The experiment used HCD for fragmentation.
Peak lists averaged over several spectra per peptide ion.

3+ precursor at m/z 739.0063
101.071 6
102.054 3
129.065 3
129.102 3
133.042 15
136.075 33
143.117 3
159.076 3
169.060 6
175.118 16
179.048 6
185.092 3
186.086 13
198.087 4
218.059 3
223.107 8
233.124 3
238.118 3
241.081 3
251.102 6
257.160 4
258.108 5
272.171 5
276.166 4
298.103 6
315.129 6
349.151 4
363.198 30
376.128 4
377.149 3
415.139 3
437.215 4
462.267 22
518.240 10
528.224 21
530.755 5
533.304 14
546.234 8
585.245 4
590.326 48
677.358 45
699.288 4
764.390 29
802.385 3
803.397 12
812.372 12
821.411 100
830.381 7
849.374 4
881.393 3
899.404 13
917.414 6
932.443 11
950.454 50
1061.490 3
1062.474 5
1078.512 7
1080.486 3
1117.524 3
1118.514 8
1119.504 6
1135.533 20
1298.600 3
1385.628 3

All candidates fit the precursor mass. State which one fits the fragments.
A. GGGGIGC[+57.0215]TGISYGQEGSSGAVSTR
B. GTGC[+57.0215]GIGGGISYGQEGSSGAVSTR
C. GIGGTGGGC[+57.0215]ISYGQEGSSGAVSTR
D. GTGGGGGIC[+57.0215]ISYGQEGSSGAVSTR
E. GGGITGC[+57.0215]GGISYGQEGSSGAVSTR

The answer is B.

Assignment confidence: almost certain, 99%
Ion assignments:
101.071,Q immonium
102.054,E immonium
129.065,GA internal
133.042,C(cam) immonium
136.075,Y immonium
159.076,b2
175.118,y1
186.086,GQ internal
198.087,b3-H2O
218.059,GC[+57.0215] internal
223.107,SY-CO internal
251.102,SY internal
258.108,QE internal
276.166,y2
315.129,GQE internal
349.151,YGQ internal
363.198,y3
376.128,b4
415.139,b5-H2O
462.267,y4
518.240,a6
528.224,b6-H2O
530.755,y11-H2O^2
533.304,y5
546.234,b6
585.245,b7-H2O
590.326,y6
677.358,y7
699.288,b9-H2O
764.390,y8
802.385,a10
803.397,y9-H2O
812.372,b10-H2O
821.411,y9
830.381,b10
899.404,b11-H2O
917.414,b11
932.443,y10-H2O
950.454,y10
1061.490,y11-NH3
1062.474,b12-H2O
1078.512,y11
1080.486,b12
1117.524,y12-H2O
1118.514,y12-NH3
1119.504,y12-NH3 M+1
1135.533,y12
1298.600,y13
1385.628,y14